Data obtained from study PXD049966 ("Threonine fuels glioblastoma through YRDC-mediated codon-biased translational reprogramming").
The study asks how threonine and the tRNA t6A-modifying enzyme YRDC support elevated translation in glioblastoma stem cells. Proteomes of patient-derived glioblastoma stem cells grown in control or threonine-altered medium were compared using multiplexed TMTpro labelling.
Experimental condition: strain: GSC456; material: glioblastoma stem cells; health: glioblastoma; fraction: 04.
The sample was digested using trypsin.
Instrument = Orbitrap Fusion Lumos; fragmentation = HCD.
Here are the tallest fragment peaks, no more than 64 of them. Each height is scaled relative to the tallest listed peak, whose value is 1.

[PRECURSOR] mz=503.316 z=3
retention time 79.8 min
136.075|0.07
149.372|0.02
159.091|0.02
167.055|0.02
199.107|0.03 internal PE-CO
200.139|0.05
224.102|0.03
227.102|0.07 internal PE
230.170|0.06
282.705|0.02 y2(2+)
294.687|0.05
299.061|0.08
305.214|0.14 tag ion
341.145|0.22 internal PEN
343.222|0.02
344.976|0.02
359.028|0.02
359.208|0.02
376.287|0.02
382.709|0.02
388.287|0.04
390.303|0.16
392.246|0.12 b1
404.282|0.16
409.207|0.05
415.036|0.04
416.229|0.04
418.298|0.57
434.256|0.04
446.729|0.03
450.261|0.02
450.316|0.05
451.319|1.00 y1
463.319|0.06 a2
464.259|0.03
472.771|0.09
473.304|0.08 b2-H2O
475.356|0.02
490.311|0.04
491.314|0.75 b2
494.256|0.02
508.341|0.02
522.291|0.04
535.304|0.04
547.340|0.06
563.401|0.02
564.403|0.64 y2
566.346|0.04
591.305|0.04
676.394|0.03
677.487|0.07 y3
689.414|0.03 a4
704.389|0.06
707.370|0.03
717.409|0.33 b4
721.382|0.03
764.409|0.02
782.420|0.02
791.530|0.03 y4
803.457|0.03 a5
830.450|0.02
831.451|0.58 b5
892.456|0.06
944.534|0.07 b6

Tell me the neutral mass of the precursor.
With 1.00728 as the proton mass, (m/z − 1.00728) × 3 = 1506.926 Da.

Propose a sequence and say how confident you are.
{"[TMTpro]-SVPENLLK[TMTpro]": "99%"}